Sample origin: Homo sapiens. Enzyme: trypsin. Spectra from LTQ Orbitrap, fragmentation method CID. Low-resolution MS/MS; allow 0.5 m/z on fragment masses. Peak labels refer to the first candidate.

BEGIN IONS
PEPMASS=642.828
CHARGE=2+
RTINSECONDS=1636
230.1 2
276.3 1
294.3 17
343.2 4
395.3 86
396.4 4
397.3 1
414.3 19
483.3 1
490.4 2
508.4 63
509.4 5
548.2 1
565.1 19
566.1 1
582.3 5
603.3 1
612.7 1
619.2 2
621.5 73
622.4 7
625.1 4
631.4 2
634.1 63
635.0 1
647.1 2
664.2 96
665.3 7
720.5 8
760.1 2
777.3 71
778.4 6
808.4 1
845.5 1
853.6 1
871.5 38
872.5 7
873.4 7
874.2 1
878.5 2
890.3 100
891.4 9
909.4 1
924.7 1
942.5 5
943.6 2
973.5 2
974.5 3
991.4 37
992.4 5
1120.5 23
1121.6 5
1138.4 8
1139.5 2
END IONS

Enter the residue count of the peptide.
A total of 11 residues.

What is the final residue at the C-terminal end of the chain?
Lysine, written K.

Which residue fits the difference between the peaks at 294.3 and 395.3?
Measured gap 101.0 versus residue mass 101.0: a match to threonine (T).

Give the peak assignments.
y2 +FK = 294.3 | y3 +T = 395.3 | y4 +L = 508.4 | y5 +I = 621.5 | y6 +V = 720.5 | y7 +C(+47.98) = 871.5 | y8 +A = 942.5 | b3 +DNI = 343.2 | b4 +A = 414.3 | b5 +C(+47.98) = 565.1 | b6 +V = 664.2 | b7 +I = 777.3 | b8 +L = 890.3 | b9 +T = 991.4 | b10 +F = 1138.4 | b6-NH3 = 647.1 | b8-NH3 = 873.4 | b9-H2O = 973.5 | b9-NH3 = 974.5 | b10-H2O = 1120.5 | parent-H2O^2 = 634.1 | y4+i = 509.4 | b5+i = 566.1 | y5+i = 622.4 | b6+i = 665.3 | b7+i = 778.4 | b8+i = 891.4 | y8+i = 943.6 | b9+i = 992.4 | b10+i = 1139.5

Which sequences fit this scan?
DNIAC(+47.98)VILTFK (probable, 90%)

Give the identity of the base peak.
The ion b8 gives the peak at m/z 890.3; it corresponds to the first 8 residues (DNIACVIL), charge 1+.

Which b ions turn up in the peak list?
b3, b4, b5, b6, b7, b8, b9 and b10.

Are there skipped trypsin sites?
Count: 0.